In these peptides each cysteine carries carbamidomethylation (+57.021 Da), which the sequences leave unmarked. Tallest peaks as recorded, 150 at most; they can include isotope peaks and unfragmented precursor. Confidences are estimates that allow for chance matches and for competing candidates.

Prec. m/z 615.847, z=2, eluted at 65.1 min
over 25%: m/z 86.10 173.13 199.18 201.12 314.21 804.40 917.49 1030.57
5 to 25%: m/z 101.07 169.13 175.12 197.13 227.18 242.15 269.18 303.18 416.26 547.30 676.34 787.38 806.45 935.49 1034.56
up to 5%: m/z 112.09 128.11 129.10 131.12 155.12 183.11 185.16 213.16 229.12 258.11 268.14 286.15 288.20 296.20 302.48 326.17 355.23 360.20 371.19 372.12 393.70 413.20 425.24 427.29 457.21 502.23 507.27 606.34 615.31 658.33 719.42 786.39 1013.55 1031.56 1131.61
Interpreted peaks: y1 +R at 175.12; y2 +Q at 303.18; y3 +G at 360.20; y4 +F at 507.27; y5 +V at 606.34; y6 +L at 719.42; y7 +S at 806.45; y8 +E at 935.49; y9 +V at 1034.56; y10 +P at 1131.61; b2 +VP at 197.13; b3 +V at 296.20; b4 +E at 425.24; y2-NH3 at 286.15; y8-H2O at 917.49; a2 at 169.13; int PVE at 326.17; int PVES at 413.20; immonium L/I at 86.10; immonium Q at 101.07; immonium R-NH3 at 112.09
Shortlist:
1. VPVESLVFGQR, confident, 99%
Modified residues: none
Formula: C56H91N15O16
Bond coverage: 10 of 10
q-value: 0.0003
Residues whose order the peaks leave open: none
Looks chimeric with: TVLIQEMIQR, charge 2, m/z 615.85; its peaks: b2 at 201.12; b3 at 314.21; y3 at 416.26; b4 at 427.29; y4 at 547.30; y5 at 676.34; y6 at 804.40; y8 at 1030.57

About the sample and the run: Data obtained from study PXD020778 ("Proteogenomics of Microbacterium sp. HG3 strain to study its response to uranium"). Biological source: Microbacterium sp. Proteins were separated by SDS-PAGE, gel bands were excised and digested with trypsin, and peptides were analysed by nanoLC-MS/MS with a 180-min gradient on a Q Exactive HF. Experimental condition: strain: HG3. Enzymatic digestion was performed using trypsin. Recorded on Q Exactive HF.